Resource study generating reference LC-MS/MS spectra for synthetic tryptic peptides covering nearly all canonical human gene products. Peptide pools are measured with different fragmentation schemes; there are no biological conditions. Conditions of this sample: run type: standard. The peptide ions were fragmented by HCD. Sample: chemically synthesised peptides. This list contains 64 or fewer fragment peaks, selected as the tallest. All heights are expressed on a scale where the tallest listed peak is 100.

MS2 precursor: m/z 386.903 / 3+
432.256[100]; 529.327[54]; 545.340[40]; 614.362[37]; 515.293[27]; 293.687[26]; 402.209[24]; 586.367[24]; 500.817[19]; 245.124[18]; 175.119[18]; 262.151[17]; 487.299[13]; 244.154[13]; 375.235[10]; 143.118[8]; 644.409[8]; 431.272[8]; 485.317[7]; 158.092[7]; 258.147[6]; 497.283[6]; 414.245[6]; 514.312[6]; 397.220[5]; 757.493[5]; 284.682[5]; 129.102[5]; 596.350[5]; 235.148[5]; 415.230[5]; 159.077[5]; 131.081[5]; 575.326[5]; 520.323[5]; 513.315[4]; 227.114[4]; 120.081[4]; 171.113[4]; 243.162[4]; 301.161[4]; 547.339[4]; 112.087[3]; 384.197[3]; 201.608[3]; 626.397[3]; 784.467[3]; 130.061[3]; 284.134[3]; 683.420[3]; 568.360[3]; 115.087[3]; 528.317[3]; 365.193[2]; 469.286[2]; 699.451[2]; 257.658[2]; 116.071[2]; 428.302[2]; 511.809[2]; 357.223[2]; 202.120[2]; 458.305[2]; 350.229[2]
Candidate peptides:
1. TGSRIVIGISR: 99%
Measured neutral mass: 1157.687 Da | Residues whose order the peaks leave open: S3-R4
Fragment annotation:
  432.256 y4
  529.327 y10^2+
  545.340 y5
  614.362 b6
  515.293 b5
  402.209 b4
  586.367 a6
  500.817 y9^2+
  245.124 y2-NH3
  175.119 y1
  262.151 y2
  487.299 a5
  375.235 y3
  143.118 internal IG-CO
  644.409 y6
  158.092 y1-NH3
  258.147 b5^2+
  497.283 b5-H2O
  414.245 y4-H2O
  757.493 y7
  596.350 b6-H2O
  415.230 y4-NH3
  159.077 b2
  131.081 a2
  520.323 y10-H2O^2+
  171.113 internal IG
  301.161 internal GSR
  112.087 Imm-R-NH3
  384.197 b4-H2O
  201.608 b4^2+
  626.397 y6-H2O
  784.467 b8
  528.317 y5-NH3
  357.223 y3-H2O